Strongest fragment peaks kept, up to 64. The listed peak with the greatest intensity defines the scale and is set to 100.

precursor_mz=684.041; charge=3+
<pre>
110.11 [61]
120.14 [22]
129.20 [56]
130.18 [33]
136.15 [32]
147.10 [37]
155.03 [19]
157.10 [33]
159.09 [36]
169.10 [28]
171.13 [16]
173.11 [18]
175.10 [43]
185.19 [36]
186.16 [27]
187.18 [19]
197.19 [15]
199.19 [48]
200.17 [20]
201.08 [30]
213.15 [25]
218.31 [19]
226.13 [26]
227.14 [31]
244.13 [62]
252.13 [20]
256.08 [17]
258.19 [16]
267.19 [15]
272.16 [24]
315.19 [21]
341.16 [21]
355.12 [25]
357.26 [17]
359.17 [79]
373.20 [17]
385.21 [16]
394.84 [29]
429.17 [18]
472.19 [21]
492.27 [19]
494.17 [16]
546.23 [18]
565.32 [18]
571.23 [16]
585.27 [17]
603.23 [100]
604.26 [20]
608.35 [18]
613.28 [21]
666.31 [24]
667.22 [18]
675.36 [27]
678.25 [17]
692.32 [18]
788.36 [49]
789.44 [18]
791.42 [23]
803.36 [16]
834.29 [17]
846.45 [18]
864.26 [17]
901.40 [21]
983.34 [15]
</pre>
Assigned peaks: -
Interpretation: no peptide assigned

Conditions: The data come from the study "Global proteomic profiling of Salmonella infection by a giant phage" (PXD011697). The sample is from Salmonella phage SPN3US. Experimental condition: material: cells; medium: M9CA medium with glucose. The protease used was trypsin. The peptides were measured on Orbitrap Fusion Lumos. Fragment masses are of low resolution, good to about 0.5 m/z.